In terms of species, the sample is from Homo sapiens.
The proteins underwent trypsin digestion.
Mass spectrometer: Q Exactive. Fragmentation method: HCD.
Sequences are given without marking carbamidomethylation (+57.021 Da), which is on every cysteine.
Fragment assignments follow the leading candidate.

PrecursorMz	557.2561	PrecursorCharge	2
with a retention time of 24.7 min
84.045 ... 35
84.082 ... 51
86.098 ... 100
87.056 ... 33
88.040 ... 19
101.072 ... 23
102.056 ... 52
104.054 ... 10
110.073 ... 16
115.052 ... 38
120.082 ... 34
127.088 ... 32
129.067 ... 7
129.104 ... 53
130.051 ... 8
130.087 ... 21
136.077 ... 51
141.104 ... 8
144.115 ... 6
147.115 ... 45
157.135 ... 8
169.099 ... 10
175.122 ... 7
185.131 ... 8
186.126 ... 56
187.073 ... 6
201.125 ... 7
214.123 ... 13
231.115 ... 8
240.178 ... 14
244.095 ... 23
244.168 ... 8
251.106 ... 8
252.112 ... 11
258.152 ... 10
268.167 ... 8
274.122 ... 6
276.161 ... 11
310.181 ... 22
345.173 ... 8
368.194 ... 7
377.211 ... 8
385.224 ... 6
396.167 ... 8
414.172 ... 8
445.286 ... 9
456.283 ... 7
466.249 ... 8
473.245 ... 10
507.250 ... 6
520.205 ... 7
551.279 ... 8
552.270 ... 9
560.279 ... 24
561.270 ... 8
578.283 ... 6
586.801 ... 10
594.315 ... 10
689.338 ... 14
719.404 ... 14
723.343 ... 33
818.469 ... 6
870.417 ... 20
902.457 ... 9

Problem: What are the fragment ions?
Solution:
147.115  y(1)
310.181  y(2)
473.245  y(3)
560.279  y(4)
723.343  y(5)
870.417  y(6)
115.052  b(2)
244.095  b(3)
129.104  y(1)-H2O
130.087  y(1)-NH3
87.056  a(2)
414.172  int. YSY
84.045  imm E-H2O
84.082  imm K-NH3
102.056  imm E
120.082  imm F
136.077  imm Y

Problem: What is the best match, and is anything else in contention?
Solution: GGEFYSYYK
Match confidence: confident

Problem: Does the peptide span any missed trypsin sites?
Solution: None.